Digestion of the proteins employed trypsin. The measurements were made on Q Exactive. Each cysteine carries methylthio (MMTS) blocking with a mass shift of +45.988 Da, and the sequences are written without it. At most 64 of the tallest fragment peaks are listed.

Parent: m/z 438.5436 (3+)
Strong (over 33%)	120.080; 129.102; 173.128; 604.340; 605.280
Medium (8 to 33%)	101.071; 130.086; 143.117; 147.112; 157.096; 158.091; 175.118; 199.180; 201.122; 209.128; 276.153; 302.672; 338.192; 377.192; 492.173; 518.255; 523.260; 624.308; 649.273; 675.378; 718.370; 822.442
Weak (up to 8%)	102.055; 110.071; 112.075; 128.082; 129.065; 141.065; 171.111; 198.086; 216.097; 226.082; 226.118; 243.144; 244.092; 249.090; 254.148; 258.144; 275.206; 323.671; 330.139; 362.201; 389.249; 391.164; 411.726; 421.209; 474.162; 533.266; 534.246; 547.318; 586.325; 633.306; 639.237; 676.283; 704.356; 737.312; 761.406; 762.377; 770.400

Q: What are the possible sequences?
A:
  M(+15.99)TNEFAGGTNKK (prob. 99%)

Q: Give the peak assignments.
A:
mz,ion
147.112,y1
275.206,y2
389.249,y3
547.318,y5
604.340,y6
302.672,y6 2+
675.378,y7
338.192,y7 2+
822.442,y8
411.726,y8 2+
533.266,y10 2+
249.090,b2
492.173,b4
639.237,b5
129.102,y1-H2O
130.086,y1-NH3
586.325,y6-H2O
474.162,b4-H2O
198.086,internal GGT-H2O
216.097,internal GGT
330.139,internal GGTN
102.055,immonium E
120.080,immonium F

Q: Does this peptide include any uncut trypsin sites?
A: 1 found, after K11.